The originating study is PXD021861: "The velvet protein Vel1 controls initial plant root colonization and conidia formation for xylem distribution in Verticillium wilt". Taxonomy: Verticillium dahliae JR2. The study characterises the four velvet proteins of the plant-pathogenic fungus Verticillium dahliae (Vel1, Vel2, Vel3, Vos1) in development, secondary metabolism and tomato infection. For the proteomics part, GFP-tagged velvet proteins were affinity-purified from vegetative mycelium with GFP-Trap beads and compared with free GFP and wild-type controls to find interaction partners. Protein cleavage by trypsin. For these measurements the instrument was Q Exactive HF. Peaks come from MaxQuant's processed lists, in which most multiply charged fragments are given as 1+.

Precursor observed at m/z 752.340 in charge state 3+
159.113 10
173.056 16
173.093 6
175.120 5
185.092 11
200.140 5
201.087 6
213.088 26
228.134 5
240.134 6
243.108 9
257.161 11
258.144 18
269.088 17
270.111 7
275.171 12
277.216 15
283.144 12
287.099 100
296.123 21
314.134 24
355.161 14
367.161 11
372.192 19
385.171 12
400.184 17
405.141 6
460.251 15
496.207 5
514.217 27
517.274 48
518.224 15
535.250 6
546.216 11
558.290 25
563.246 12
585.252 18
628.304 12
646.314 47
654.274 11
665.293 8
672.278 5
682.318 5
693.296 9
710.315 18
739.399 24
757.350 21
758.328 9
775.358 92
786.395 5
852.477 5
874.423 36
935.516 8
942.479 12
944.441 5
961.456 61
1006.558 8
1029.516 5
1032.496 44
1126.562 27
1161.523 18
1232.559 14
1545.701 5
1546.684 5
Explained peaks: y2 +QK at 275.171, y4 +GQ at 460.251, y5 +G at 517.274, y6 +E at 646.314, y7 +E at 775.358, y8 +V at 874.423, y9 +S at 961.456, y10 +A at 1032.496, y15 at 1545.701, b2 +DG at 173.056, b3 +N at 287.099, b4 +I at 400.184, b5 +Y at 563.246, b6 +F at 710.315, y2-H2O at 257.161, y2-NH3 at 258.144, y6-H2O at 628.304, y7-H2O at 757.350, y7-NH3 at 758.328, y9-NH3 at 944.441, b3-H2O at 269.088, b5-NH3 at 546.216, a5 at 535.250, a6 at 682.318, internal TA at 173.093, internal PD-CO at 185.092, internal NI-CO at 200.140, internal AE at 201.087, internal PD at 213.088, internal NI at 228.134, internal GGQ at 243.108, internal PDT-H2O at 296.123, internal PDT at 314.134, internal PDTA at 385.171, internal PDTAE at 514.217, internal PDTAEA at 585.252
Proposed peptides:
  DGNIYFPDTAEASVEEGGQQK (secure, 99%)
Molecular formula: C96H143N25O38
Theoretical neutral mass: 2254.0026 Da
Backbone bonds with an ion: 13 of 20
Protein: PCI domain-containing protein (BJF96_g9003, A0A2J8F484)
Organism: Verticillium dahliae
Neutral mass: 2253.998 Da